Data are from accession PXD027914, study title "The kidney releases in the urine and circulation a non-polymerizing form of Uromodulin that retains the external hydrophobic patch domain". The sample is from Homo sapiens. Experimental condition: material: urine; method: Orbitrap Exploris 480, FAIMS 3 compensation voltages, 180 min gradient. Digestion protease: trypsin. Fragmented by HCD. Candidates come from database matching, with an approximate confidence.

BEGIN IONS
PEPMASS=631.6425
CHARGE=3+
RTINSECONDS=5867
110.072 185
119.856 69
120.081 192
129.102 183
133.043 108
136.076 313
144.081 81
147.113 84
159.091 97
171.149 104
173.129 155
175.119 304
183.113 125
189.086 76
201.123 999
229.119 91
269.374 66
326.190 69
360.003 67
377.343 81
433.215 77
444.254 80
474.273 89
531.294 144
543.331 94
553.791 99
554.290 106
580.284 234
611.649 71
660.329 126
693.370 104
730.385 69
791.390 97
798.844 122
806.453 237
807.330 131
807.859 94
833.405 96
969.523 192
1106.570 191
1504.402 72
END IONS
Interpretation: DLGTDGEVHYLIFGNSR, probability 0.99
Modifications: none | Elemental formula: C83H125N23O28 | Calculated mass: 1891.9064 Da | Precursor error: -0.4 ppm | Bond coverage: 8 of 16 | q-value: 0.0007 | Species: Homo sapiens | Measured neutral mass: 1891.906 Da | Stretches of unproven order: D1-L2, G3-V8, G14-S16
Assignments: immonium H = 110.072 | immonium F = 120.081 | immonium Y = 136.076 | y1 = 175.119 | a2 = 201.123 | b2 = 229.119 | y4 = 433.215 | y9^2+ = 553.791 | y9^2+ isotope = 554.290 | y5 = 580.284 | y6 = 693.370 | y7 = 806.453 | y8 = 969.523 | y9 = 1106.570